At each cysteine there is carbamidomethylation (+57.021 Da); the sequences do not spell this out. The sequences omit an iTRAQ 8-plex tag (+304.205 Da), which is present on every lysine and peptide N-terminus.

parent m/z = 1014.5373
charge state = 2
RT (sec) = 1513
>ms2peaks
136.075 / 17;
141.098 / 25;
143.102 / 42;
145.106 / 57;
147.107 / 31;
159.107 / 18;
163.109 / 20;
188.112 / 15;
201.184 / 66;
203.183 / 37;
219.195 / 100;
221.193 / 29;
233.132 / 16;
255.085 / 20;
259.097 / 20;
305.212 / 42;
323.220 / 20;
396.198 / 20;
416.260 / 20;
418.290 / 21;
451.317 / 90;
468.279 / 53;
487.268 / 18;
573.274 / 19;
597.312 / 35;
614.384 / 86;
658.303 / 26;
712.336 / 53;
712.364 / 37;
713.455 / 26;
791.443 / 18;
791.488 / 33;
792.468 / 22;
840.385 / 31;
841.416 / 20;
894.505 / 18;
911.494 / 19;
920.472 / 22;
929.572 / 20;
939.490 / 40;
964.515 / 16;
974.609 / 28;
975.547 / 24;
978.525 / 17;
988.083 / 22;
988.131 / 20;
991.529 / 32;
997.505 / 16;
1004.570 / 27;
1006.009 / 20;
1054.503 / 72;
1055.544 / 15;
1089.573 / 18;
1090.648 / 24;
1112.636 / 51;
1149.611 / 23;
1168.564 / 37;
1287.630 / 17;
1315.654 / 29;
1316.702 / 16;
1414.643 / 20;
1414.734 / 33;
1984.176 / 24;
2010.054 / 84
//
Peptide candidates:
- YEDQVDNFVYK	confident
Modifications: only the fixed ones; Molecular formula: C79[13C]14H138N20[15N]2O28; Theoretical neutral mass: 2027.0461 Da; Precursor mass error: +6.9 ppm; Share of listed intensity explained: 32%; Neutral mass: 2027.060 Da
Peak annotations:
451.32 y1 +K
614.38 y2 +Y
713.46 y3 +V
1089.57 y6 +DNF
1316.70 y8 +QV
468.28 b1 +Y
597.31 b2 +E
712.34 b3 +D
939.49 b5 +QV
1054.50 b6 +D
1168.56 b7 +N
1414.73 y9-NH3
1006.01 p-NH3++
136.08 Imm-Y
305.21 intact tag

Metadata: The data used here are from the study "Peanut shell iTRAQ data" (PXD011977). Organism(s): Arachis hypogaea. The sample: run type: fraction series; material: shell; extract: high-pH reversed-phase peptide fraction; itraq channels: mixed treatment conditions. Enzyme: trypsin. The measurements were made on TripleTOF 5600.